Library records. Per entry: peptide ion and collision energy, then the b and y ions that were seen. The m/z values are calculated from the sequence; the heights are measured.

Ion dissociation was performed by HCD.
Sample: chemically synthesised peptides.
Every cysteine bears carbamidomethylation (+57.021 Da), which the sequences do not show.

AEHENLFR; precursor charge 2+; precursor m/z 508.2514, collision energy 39
175.119(45) [y1]|201.087(5) [b2]|322.187(13) [y2]|338.146(13) [b3]|408.212(54) [y6(2+)]|435.271(12) [y3]|467.188(1) [b4]|472.733(2) [y7(2+)]|549.314(63) [y4]|581.231(2) [b5]|
678.357(100) [y5]|694.315(1) [b6]|815.416(25) [y6]|944.458(2) [y7]

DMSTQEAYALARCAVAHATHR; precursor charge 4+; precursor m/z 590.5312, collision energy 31
175.119(21) [y1]|207.116(24) [y3(2+)]|247.075(43) [b2]|311.164(14) [y5(2+)]|334.107(10) [b3]|346.683(8) [y6(2+)]|413.226(7) [y3]|478.590(6) [y13(3+)]|484.263(21) [y4]|532.944(10) [y14(3+)]|
556.623(31) [y15(3+)]|599.637(50) [y16(3+)]|621.322(15) [y5]|625.320(16) [y11(2+)]|642.323(40) [y17(3+)]|676.006(46) [y18(3+)]|681.862(18) [y12(2+)]|692.359(19) [y6]|705.017(100) [y19(3+)]|717.381(42) [y13(2+)]|
798.912(44) [y14(2+)]|834.431(53) [y15(2+)]|898.952(51) [y16(2+)]|962.982(29) [y17(2+)]

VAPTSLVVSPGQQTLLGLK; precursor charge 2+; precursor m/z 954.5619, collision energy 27
147.113(3) [y1]|171.113(4) [b2]|260.197(2) [y2]|268.166(2) [b3]|317.218(13) [y3]|369.213(3) [b4]|430.302(7) [y4]|456.245(5) [b5]|527.816(1) [y10(2+)]|543.386(3) [y5]|
569.329(36) [b6]|571.332(1) [y11(2+)]|644.434(4) [y6]|668.398(41) [b7]|670.401(1) [y13(2+)]|767.466(19) [b8]|772.493(3) [y7]|854.498(6) [b9]|869.509(45) [y17(2+)]|900.551(1) [y8]|
905.028(2) [y18(2+)]|957.573(6) [y9]|1054.625(85) [y10]|1136.631(1) [b12]|1141.658(100) [y11]|1240.726(78) [y12]|1339.794(39) [y13]|1452.878(8) [y14]|1478.821(1) [b15]|1539.911(7) [y15]|
1591.905(2) [b16]|1640.958(2) [y16]|1738.011(1) [y17]

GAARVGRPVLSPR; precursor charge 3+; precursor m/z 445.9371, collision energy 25
129.066(7) [b2]|175.119(10) [y1]|200.103(3) [b3]|272.172(2) [y2]|334.701(100) [b7(2+)]|356.204(3) [b4]|359.204(7) [y3]|432.762(3) [b9(2+)]|441.269(19) [y8(2+)]|472.288(20) [y4]|
489.304(6) [b10(2+)]|490.804(21) [y9(2+)]|512.294(3) [b6]|532.820(27) [b11(2+)]|581.346(6) [b12(2+)]|668.409(59) [y6]

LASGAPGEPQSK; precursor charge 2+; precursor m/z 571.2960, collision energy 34
147.113(1) [y1]|185.128(22) [b2]|234.145(4) [y2]|272.160(4) [b3]|329.182(8) [b4]|362.203(1) [y3]|371.690(42) [y7(2+)]|400.219(8) [b5]|407.209(3) [y8(2+)]|459.256(42) [y4]|
514.754(1) [y11(2+)]|588.299(3) [y5]|645.320(7) [y6]|683.336(1) [b8]|742.373(100) [y7]|813.410(6) [y8]|870.432(9) [y9]|957.464(24) [y10]|1028.501(6) [y11]

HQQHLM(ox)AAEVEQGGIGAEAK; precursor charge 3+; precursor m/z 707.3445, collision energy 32
147.113(20) [y1]|218.150(17) [y2]|266.125(16) [b2]|322.667(23) [b5(2+)]|394.183(11) [b3]|396.185(53) [b6(2+)]|418.230(10) [y4]|431.703(57) [b7(2+)]|467.222(54) [b8(2+)]|475.251(32) [y5]|
531.242(20) [b4]|531.743(100) [b9(2+)]|581.277(21) [b10(2+)]|644.326(10) [b5]|645.357(17) [y7]|645.798(13) [b11(2+)]|702.378(51) [y8]|709.828(12) [b12(2+)]|791.362(10) [b6]|830.437(20) [y9]|
862.399(11) [b7]|959.479(46) [y10]|1062.479(17) [b9]

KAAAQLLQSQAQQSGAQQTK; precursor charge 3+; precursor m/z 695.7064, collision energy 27
147.113(16) [y1]|200.139(3) [b2]|248.160(11) [y2]|342.214(5) [b4]|348.724(6) [b7(2+)]|360.188(4) [y7(2+)]|376.219(10) [y3]|412.753(5) [b8(2+)]|424.217(3) [y8(2+)]|456.269(9) [b9(2+)]|
470.272(11) [b5]|488.246(6) [y9(2+)]|504.278(8) [y4]|520.298(11) [b10(2+)]|523.765(7) [y10(2+)]|555.817(23) [b11(2+)]|575.315(5) [y5]|583.356(24) [b6]|619.846(8) [b12(2+)]|631.310(5) [y12(2+)]|
632.336(42) [y6]|683.875(14) [b13(2+)]|695.339(100) [y13(2+)]|719.368(73) [y7]|727.392(8) [b14(2+)]|824.499(31) [b8]|847.427(45) [y8]|911.531(11) [b9]|975.485(22) [y9]|1039.589(12) [b10]|
1046.522(22) [y10]|1110.627(17) [b11]|1238.685(8) [b12]|1261.613(7) [y12]

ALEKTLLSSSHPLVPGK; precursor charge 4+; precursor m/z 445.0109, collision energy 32
147.113(23) [y1]|185.128(16) [b2]|204.134(15) [y2]|301.187(100) [y3]|305.700(13) [y6(2+)]|314.171(3) [b3]|374.229(7) [y7(2+)]|400.255(9) [y4]|417.745(5) [y8(2+)]|442.266(5) [b4]|
461.261(9) [y9(2+)]|472.277(4) [b9(2+)]|488.624(3) [y14(3+)]|504.777(41) [y10(2+)]|513.340(2) [y5]|525.303(8) [b15(3+)]|531.638(2) [y15(3+)]|543.314(10) [b5]|544.310(3) [b16(3+)]|561.319(15) [y11(2+)]|
569.333(5) [y16(3+)]|584.322(1) [b11(2+)]|610.392(32) [y6]|617.861(3) [y12(2+)]|656.398(16) [b6]|668.385(4) [y13(2+)]|689.390(2) [b13(2+)]|732.433(1) [y14(2+)]|738.925(1) [b14(2+)]|747.451(2) [y7]|
834.483(2) [y8]|921.515(2) [y9]|1008.547(3) [y10]|1121.631(1) [y11]